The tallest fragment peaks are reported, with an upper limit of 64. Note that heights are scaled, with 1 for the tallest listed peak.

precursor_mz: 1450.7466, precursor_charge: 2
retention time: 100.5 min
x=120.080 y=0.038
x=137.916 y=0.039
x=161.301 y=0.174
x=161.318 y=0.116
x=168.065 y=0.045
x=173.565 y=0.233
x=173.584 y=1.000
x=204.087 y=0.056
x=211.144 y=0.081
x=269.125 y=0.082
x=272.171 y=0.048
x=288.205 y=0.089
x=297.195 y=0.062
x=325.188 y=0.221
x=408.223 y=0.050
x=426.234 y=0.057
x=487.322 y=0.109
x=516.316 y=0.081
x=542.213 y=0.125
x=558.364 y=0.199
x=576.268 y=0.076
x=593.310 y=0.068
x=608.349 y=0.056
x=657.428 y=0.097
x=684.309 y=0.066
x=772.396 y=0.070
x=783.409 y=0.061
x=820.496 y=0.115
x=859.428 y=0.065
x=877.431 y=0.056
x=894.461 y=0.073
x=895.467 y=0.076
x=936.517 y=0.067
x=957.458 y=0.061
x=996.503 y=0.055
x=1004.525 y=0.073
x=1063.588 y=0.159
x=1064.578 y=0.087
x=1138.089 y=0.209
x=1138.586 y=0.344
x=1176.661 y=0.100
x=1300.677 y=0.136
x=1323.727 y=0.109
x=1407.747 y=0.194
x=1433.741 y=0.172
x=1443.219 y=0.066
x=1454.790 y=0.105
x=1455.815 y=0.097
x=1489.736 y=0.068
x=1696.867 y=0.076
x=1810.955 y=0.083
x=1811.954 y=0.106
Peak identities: 120.080 imm(F) | 269.125 int(NPG) | 325.188 int(PLN) | 426.234 int(TPLN) | 487.322 y4 | 558.364 y5 | 608.349 b6-H2O | 657.428 y6 | 684.309 int(PVNNQM) | 783.409 y13-NH3^2 | 820.496 y7 | 877.431 b9-NH3 | 894.461 b9 | 895.467 b9 isotope | 1063.588 y9 | 1138.089 y20^2 | 1138.586 y20^2 isotope | 1176.661 y10 | 1300.677 b13-H2O | 1323.727 y11 | 1454.790 y12 | 1696.867 y14
Rank 1: ISTPLNPGNPVNNQMFIQDYVANLLK (high)
Modifications: none | Elemental formula: C130H206N34O39S | Theoretical neutral mass: 2899.4902 Da | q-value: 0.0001 | Protein match: Exportin-1 (Xpo1, Q6P5F9) | Residues: 958-983

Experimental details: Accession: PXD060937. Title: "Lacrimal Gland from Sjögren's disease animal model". Sampled organism(s): Mus musculus. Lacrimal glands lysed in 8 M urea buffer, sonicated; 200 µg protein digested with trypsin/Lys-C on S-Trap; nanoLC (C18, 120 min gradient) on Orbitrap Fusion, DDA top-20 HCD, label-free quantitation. The sample: material: lacrimal gland; strain: BALB/c; health: healthy control; time: 38 weeks of age; extract: urea lysate, S-Trap tryptic digest. Proteins were subjected to digestion with trypsin. Run on Orbitrap Fusion ETD, fragmented with HCD.